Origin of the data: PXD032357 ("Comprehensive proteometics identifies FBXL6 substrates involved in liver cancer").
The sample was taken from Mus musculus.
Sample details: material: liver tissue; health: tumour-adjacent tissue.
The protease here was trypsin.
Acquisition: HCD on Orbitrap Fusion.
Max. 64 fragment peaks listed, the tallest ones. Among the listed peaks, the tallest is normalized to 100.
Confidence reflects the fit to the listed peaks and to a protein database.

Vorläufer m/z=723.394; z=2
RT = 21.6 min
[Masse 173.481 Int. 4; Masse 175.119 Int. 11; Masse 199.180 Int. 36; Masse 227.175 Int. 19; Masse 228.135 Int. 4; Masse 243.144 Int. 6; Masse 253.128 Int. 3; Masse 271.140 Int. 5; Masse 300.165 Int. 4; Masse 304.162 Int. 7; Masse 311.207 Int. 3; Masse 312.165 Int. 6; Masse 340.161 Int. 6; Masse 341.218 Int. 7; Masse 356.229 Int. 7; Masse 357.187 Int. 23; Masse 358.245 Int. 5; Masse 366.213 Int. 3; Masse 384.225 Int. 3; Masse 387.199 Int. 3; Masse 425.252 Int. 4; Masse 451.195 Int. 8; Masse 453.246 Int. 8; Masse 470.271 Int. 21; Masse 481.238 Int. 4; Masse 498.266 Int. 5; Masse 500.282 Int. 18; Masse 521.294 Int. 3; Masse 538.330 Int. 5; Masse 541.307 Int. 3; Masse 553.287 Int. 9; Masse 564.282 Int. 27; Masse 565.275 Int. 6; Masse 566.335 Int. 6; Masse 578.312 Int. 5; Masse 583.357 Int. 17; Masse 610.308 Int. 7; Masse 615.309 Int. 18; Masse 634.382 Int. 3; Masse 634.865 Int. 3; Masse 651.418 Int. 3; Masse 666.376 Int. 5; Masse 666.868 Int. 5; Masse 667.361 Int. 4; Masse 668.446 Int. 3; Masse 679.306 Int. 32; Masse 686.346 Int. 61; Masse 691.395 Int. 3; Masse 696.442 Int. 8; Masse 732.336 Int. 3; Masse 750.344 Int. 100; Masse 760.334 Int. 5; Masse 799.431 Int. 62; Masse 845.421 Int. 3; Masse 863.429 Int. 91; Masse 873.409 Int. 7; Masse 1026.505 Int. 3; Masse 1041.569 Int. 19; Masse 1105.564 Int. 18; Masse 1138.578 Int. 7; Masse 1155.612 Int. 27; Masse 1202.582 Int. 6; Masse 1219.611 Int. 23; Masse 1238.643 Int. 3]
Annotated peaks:
y1	175.119
y2	304.162
y3	451.195
y4	564.282
y5	679.306
y5^2	340.161
y6	750.344
y7	863.429
y8	1105.564
y8^2	553.287
y9	1219.611
y9^2	610.308
b2	227.175
b3	341.218
b4	583.357
b5	696.442
y3-CH4SO	387.199
y4-CH4SO	500.282
y5-CH4SO	615.309
y6-CH4SO	686.346
y6-H2O	732.336
y7-CH4SO	799.431
y7-H2O	845.421
y8-CH4SO	1041.569
y9-CH4SO	1155.612
y9-NH3	1202.582
y9-CH4SO^2	578.312
b4-NH3	566.335
a2	199.180
a5	668.446
prec-CH4SO^2	691.395
LN internal	228.135
K(+114.04)L internal	356.229
NK(+114.04) internal	357.187
LNK(+114.04) internal	470.271
NK(+114.04)LA internal	541.307
Candidate: LLNK(+114.04)LADLM(+15.99)ER (0.99)
Theoretical neutral mass: 1444.7708 Da | Intensity explained: 85% | Bond coverage: 9 of 10 | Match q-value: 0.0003 | Measured neutral mass: 1444.773 Da | Residues whose order the peaks leave open: none